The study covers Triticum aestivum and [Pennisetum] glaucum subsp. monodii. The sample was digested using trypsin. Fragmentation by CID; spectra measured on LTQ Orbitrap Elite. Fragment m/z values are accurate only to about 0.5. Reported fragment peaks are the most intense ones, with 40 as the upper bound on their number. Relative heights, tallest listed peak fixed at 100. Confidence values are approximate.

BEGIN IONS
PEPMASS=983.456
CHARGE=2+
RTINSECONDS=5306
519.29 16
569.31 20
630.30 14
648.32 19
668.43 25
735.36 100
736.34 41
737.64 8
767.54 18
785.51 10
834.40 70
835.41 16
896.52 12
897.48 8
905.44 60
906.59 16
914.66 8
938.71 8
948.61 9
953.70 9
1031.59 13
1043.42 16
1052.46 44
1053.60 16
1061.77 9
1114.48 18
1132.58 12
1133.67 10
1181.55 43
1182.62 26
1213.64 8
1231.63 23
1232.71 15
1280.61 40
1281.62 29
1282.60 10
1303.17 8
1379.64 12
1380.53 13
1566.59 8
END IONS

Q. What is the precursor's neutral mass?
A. Subtract 1.00728 from the m/z and multiply the result by 2: 1964.897 Da.

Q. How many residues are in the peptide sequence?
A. 19 residues in total.

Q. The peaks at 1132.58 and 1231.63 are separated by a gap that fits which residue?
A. A residue mass of 99.07, that of valine (V), matches the observed gap of 99.05.

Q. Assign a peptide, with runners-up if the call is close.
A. SLAEGEVVEFAVSEGDDGR (0.99)

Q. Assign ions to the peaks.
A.
* 735.36 = y7
* 834.40 = y8
* 905.44 = y9
* 1052.46 = y10
* 1181.55 = y11
* 736.34 = y7 M+1
* 1280.61 = y12
* 1281.62 = y12 M+1
* 1182.62 = y11 M+1
* 668.43 = b7-H2O
* 1231.63 = b12
* 569.31 = b6-H2O
* 648.32 = y6
* 767.54 = b8-H2O
* 519.29 = y5
* 1053.60 = y10 M+1
* 835.41 = y8 M+1
* 906.59 = y9 M+1
* 1232.71 = b12 M+1
* 630.30 = y6-H2O
* 896.52 = b9-H2O
* 1132.58 = b11
* 1379.64 = y13
* 1133.67 = b11 M+1
* 785.51 = b8
* 1213.64 = b12-H2O